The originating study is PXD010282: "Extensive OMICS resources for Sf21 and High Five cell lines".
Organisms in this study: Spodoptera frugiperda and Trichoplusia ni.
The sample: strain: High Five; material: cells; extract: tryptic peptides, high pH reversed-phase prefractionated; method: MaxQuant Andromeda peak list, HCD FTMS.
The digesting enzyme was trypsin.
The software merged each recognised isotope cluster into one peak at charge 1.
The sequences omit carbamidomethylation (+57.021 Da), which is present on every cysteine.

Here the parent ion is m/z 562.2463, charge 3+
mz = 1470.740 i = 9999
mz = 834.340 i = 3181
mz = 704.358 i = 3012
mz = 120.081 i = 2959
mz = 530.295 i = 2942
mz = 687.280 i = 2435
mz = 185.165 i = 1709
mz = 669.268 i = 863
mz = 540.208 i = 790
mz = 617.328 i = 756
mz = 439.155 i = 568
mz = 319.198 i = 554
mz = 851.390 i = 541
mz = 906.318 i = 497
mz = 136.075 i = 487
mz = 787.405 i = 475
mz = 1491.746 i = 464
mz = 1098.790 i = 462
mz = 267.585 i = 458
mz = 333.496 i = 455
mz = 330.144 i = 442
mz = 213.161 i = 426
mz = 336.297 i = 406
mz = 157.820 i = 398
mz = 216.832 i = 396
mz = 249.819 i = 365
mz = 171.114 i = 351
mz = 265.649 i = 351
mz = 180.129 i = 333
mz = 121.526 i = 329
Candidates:
- DAHDTFFM[Oxidation]SSPNATK (99%)
Mods: oxidation on M8 | Calculated mass: 1683.7199 Da | Precursor error: -1.7 ppm | Matched intensity: 51% | Backbone bonds with an ion: 8 of 14 | Protein match: phenylalanine--tRNA ligase (LOC113496381, A0A7E5VSX5) | Protein's organism: Trichoplusia ni | Residues the ladder does not order: D1-D4, P11-N12, A13-K15
Explained peaks: 319.198 y3; 530.295 y5; 265.649 y5(2+); 617.328 y6; 704.358 y7; 851.390 y8; 439.155 b4; 540.208 b5; 687.280 b6; 834.340 b7; 669.268 b6-18; 120.081 immonium F